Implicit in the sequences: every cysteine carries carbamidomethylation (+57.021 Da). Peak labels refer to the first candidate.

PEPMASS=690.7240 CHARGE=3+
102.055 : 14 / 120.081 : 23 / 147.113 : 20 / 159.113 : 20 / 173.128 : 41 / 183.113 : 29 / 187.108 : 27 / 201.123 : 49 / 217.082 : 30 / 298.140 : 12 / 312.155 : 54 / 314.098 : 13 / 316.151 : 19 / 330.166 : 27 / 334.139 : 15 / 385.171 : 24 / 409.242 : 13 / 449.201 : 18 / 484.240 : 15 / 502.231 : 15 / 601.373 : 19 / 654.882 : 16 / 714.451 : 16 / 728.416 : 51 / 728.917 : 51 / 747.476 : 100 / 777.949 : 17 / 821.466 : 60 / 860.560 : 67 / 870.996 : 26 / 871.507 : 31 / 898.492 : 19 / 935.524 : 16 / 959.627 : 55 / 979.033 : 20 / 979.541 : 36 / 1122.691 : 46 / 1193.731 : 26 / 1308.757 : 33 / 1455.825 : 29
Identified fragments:
147.113	y1 +K
409.242	y3 +YV
747.476	y6 +PKL
860.560	y7 +L
959.627	y8 +V
1122.691	y9 +Y
1193.731	y10 +A
1308.757	y11 +D
654.882	y11^2
1455.825	y12 +F
728.416	y12^2
777.949	y13^2 +V
821.466	y14^2 +S
870.996	y15^2 +V
935.524	y16^2 +E
979.033	y17^2 +S
201.123	b2 +IS
330.166	b3 +E
183.113	b2-H2O
312.155	b3-H2O
173.128	a2
159.113	internal-VS-CO
187.108	internal-VS
217.082	internal-SE
298.140	internal-SEV-H2O
316.151	internal-SEV
334.139	internal-FDA
449.201	internal-SVFD
601.373	internal-PKLYV
102.055	immonium E
120.081	immonium F
728.917	y12^2 M+1
871.507	y15^2 M+1
979.541	y17^2 M+1
Candidate: ISEVSVFDAYVLPKLYVK - secure
Modified residues: none | Formula: C100H156N20O27 | Precursor mass error: +2.6 ppm | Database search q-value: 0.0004 | Peptide ends: one end was not made by the enzyme

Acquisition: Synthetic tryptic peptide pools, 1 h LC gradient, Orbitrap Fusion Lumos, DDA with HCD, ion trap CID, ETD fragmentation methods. Experimental condition: run type: standard; material: synthetic tryptic peptide pool. Fragmentation type: HCD. These are synthetic peptides, not a digest.